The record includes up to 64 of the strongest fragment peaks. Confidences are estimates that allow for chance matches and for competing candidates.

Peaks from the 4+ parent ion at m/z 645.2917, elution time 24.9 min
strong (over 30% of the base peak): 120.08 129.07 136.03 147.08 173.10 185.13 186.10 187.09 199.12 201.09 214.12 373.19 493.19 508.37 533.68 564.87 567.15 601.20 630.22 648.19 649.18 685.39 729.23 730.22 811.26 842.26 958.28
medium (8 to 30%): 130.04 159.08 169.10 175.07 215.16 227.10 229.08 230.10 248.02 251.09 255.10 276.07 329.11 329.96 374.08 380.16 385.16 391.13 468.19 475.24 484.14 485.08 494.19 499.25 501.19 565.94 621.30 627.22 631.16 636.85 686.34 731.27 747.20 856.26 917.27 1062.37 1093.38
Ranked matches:
#1 NVSC(cam)MDC(cam)LKDFYGEEYVAHIK - 0.99
PTMs: carbamidomethylation on C4 and carbamidomethylation on C7 | Chemical formula: C112H168N28O36S3 | Calculated monoisotopic mass: 2577.1338 Da | Residues whose order the peaks leave open: N1-V2, S3-C7, K9-Y16, H19-I20
Peak identities: 147.08 = y1, 199.12 = y3^2, 468.19 = y4, 567.15 = y5, 533.68 = y13^3, 856.26 = y14^2, 214.12 = b2, 811.26 = b20^3, 129.07 = y1-H2O, 380.16 = y3-NH3, 186.10 = a2, 120.08 = imm(F), 136.03 = imm(Y)

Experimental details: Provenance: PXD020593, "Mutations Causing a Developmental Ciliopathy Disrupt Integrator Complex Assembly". Species in the dataset: Drosophila melanogaster and Homo sapiens. The study identifies INTS13 germline variants in families with an oral-facial-digital ciliopathy and tests how they affect Integrator complex assembly. These runs are affinity pull-downs from nuclear extracts of S2 cells expressing tagged wild-type INTS13, the two patient-derived INTS13 variants, or INTS15, compared with control pull-downs, to identify co-purifying Integrator subunits. Recorded for this sample: strain: S2. Protease used: trypsin. Mass spectrometer used: Orbitrap Fusion. Fragment masses are of low resolution, good to about 0.5 m/z.